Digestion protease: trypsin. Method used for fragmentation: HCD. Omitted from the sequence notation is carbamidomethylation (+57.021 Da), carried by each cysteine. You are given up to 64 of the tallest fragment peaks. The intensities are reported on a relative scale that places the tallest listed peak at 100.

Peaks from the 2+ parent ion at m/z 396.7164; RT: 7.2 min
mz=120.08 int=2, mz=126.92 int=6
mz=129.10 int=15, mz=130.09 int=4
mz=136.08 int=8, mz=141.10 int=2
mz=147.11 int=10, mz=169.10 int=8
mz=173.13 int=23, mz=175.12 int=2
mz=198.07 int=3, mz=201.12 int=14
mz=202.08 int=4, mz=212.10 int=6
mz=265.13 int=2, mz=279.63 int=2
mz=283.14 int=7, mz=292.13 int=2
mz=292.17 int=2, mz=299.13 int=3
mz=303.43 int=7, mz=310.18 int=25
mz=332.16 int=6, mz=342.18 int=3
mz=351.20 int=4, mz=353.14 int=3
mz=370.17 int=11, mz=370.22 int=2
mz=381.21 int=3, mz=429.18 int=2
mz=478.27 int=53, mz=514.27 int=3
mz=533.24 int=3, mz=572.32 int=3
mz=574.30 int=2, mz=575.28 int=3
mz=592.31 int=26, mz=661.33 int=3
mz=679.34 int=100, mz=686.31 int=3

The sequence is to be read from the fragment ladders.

With a charge of 2+, the precursor at m/z 396.7164 amounts to 791.418 Da as a neutral molecule.

y ions, from the C-terminus, starting at water plus a proton (19.018):
y1 147.11: +128.09 = K
y2 310.18: +163.07 = Y
y3 381.21: +71.03 = A
y4 478.27: +97.06 = P
y5 592.31: +114.04 = N
y6 679.34: +87.03 = S
What remains between the final y ion and the whole peptide (MH+)? 113.09 = L/I

ISNPAYK matches; calculated mass 791.418 Da. These steps cannot tell L from I.

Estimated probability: 99%
Identified fragments: 679.34 (y6), 478.27 (y4), 592.31 (y5), 310.18 (y2), 173.13 (a2), 129.10 (y1-H2O), 201.12 (b2), 147.11 (y1), 169.10 (int PA), 136.08 (Imm-Y), 283.14 (int NPA), 212.10 (int NP), 332.16 (int PAY), 130.09 (y1-NH3), 202.08 (int SN), 575.28 (y5-NH3), 661.33 (y6-H2O), 381.21 (y3), 299.13 (int SNP), 292.17 (y2-H2O), 141.10 (int PA-CO)